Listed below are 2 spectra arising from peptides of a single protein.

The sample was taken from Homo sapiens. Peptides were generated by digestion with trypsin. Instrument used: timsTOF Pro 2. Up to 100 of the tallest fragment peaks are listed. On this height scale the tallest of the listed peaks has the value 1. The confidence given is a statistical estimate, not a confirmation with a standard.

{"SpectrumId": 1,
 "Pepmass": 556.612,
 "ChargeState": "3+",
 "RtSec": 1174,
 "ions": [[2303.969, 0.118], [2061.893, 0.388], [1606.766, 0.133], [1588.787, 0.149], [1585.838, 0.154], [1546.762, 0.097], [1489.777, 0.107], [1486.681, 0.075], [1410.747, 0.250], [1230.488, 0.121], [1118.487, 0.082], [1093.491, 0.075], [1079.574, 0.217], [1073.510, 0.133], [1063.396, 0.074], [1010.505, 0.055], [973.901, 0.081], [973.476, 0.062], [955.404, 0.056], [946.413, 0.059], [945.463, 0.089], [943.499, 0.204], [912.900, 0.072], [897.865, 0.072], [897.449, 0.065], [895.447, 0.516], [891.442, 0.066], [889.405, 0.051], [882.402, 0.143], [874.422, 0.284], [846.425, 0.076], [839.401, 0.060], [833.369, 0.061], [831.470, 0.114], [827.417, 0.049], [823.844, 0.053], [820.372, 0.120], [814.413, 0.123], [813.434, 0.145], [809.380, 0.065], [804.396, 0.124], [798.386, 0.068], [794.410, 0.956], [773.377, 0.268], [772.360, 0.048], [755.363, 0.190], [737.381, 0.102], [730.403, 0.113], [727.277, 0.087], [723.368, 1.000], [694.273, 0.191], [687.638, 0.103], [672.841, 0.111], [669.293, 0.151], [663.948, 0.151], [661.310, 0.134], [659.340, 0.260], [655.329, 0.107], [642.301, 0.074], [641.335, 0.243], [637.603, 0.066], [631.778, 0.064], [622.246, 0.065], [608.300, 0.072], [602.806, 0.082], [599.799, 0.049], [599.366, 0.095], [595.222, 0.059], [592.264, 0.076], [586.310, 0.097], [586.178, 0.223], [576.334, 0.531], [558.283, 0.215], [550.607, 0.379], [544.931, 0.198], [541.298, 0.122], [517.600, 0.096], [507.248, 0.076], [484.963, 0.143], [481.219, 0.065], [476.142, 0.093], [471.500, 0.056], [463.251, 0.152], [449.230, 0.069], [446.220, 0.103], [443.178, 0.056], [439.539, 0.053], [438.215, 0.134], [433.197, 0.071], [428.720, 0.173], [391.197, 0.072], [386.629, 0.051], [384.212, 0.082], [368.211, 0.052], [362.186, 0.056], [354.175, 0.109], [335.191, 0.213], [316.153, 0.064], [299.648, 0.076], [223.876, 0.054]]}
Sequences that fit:
1. NKEVSTNTAM[Oxidation]IQTSK 99%
Fragment annotation: 335.191 [y_3] | 463.251 [y_4] | 576.334 [y_5] | 723.368 [y_6] | 362.186 [y_6 2+] | 794.410 [y_7] | 895.447 [y_8] | 558.283 [b_5] | 659.340 [b_6] | 773.377 [b_7] | 874.422 [b_8] | 945.463 [b_9] | 446.220 [y_4-NH3] | 730.403 [y_7-CH4SO] | 1489.777 [y_14-CH4SO] | 354.175 [b_3-H2O] | 642.301 [b_6-NH3] | 755.363 [b_7-H2O] | 846.425 [a_8] | 550.607 [p-H2O 3+]

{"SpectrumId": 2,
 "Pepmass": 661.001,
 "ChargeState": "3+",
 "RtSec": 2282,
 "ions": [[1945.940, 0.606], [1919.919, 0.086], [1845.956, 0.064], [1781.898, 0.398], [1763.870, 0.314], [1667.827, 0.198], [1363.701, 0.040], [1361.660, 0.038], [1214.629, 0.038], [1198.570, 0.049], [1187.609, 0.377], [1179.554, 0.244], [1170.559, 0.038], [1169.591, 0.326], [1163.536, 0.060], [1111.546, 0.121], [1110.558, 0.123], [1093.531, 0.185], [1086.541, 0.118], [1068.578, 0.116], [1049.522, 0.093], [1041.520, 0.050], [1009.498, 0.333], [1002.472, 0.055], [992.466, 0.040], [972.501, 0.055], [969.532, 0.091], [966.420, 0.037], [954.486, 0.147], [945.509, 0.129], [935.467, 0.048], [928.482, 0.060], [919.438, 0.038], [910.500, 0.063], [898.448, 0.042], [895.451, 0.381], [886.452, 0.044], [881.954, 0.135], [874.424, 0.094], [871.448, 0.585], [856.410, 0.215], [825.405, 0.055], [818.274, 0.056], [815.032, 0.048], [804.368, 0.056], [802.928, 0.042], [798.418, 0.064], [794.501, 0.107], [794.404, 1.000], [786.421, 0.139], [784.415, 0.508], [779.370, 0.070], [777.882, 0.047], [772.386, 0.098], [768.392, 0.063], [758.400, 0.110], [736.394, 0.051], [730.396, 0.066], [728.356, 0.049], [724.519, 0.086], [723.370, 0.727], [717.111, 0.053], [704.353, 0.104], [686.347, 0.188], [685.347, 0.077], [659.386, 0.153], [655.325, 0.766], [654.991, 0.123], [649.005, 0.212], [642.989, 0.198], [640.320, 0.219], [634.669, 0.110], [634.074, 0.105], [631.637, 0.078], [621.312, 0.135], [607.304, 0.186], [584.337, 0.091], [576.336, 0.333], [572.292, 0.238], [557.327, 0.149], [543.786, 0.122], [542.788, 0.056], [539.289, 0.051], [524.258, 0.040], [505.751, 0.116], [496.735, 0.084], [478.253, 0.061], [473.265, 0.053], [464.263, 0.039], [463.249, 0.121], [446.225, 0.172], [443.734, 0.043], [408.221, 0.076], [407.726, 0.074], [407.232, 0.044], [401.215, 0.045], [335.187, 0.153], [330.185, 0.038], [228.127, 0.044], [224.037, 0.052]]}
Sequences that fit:
1. AELNKEVSTNTAM[Oxidation]IQTSK 99%
Fragment annotation: 335.187 [y_3] | 463.249 [y_4] | 576.336 [y_5] | 723.370 [y_6] | 794.404 [y_7] | 895.451 [y_8] | 1009.498 [y_9] | 1110.558 [y_10] | 1667.827 [y_15] | 685.347 [b_6] | 784.415 [b_7] | 871.448 [b_8] | 972.501 [b_9] | 1086.541 [b_10] | 1187.609 [b_11] | 874.424 [b_16 2+] | 446.225 [y_4-NH3] | 992.466 [y_9-NH3] | 496.735 [y_9-NH3 2+] | 1093.531 [y_10-NH3] | 1179.554 [y_11-H2O] | 640.320 [y_12-NH3 2+] | 704.353 [y_13-H2O 2+] | 768.392 [y_14-H2O 2+] | 825.405 [y_15-H2O 2+] | 1763.870 [y_16-NH3] | 881.954 [y_16-H2O 2+] | 1845.956 [y_17-CH4SO] | 539.289 [b_5-NH3] | 954.486 [b_9-H2O] | 1169.591 [b_11-H2O] | 1170.559 [b_11-NH3] | 621.312 [b_12-NH3 2+] | 654.991 [p-H2O 3+] | 655.325 [p-NH3 3+]

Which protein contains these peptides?
Keratin, type I cytoskeletal 13 (KRT13, P13646).

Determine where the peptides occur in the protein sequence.
AELNKEVSTNTAMIQTSK (301-318), NKEVSTNTAMIQTSK (304-318).

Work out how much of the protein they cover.
18 of the 458 residues, or 4%.